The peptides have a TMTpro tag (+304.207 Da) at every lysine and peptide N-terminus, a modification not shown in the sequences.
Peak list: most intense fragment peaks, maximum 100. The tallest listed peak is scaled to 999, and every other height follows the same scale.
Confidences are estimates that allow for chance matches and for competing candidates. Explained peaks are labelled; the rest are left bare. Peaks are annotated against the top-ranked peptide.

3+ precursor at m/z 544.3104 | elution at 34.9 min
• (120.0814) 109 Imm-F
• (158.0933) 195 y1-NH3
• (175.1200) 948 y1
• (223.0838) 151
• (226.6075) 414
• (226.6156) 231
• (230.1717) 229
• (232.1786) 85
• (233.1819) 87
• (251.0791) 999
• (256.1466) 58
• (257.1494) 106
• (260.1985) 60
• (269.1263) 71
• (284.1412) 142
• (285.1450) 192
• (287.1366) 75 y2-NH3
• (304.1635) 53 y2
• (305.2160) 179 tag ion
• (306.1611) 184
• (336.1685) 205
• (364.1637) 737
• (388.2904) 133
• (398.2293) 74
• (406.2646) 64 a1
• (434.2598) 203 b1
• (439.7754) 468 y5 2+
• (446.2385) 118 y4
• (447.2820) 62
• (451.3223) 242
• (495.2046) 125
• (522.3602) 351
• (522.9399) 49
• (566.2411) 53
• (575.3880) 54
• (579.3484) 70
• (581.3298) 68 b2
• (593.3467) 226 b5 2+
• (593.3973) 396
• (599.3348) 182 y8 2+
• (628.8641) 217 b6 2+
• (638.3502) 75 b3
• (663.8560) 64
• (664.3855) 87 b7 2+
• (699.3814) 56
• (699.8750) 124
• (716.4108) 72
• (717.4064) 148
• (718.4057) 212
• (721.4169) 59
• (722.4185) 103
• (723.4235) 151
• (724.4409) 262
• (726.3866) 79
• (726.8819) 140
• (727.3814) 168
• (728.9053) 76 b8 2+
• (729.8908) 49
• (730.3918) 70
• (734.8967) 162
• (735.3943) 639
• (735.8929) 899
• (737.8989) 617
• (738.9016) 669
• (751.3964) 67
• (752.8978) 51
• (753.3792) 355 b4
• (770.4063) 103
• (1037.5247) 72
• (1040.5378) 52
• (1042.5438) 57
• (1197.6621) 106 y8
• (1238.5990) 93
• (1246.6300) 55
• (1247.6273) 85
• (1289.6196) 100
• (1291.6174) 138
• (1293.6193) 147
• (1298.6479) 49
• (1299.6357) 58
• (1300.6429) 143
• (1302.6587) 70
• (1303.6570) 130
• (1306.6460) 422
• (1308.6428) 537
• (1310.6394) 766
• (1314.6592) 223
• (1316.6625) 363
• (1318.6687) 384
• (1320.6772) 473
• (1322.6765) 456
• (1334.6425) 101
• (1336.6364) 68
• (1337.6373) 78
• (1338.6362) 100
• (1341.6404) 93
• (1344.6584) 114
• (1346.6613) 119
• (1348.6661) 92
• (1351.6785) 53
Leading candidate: EFGDKAAER (confidence 99%)
Modifications: only the fixed ones
Chemical formula: C59[13C]14H117N15[15N]4O22
Calculated mass: 1629.8972 Da
Mass error: +7.5 ppm
Cleavages seen: 8 of 8
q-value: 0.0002
Residues whose order the peaks leave open: none

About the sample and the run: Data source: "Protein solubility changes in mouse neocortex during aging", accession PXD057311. The sample comes from Mus musculus. Conditions of this sample: run type: fraction series; material: neocortex; fraction: basic pH fraction 64. The peptides result from digestion with trypsin. Instrument used: Orbitrap Exploris 480. Fragmentation used: HCD.